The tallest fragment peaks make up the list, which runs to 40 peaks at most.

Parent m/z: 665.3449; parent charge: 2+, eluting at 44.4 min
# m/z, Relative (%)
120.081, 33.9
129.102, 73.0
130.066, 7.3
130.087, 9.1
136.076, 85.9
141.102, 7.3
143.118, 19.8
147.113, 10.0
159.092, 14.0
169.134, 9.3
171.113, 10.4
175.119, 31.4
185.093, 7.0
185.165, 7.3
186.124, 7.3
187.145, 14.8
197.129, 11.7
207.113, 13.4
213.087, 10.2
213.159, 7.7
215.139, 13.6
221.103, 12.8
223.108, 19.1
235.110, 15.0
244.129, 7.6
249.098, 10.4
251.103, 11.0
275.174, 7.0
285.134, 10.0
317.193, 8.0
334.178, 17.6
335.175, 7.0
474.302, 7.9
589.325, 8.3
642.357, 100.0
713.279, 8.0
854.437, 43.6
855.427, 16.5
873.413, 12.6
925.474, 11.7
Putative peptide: GIYAAPDPVEAAR
Match probability: 0.99
Mods: none
Calculated monoisotopic mass: 1328.6725 Da
Intensity explained: 53%
Cleavages seen: 7 of 12
Assignments:
136.076 imm Y
143.118 a2
169.134 internal PV-CO
171.113 b2
175.119 y1
185.093 internal PD-CO
197.129 internal PV
207.113 internal YA-CO
213.087 internal PD
235.110 internal YA
317.193 y3
334.178 b3
642.357 y6
854.437 y8
925.474 y9

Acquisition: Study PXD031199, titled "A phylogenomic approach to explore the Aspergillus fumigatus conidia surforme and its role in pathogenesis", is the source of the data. Recorded for this sample: material: conidial surface peptides (trypsin shaving); medium: potato dextrose agar. enzyme=trypsin. MS instrument: Q Exactive HF.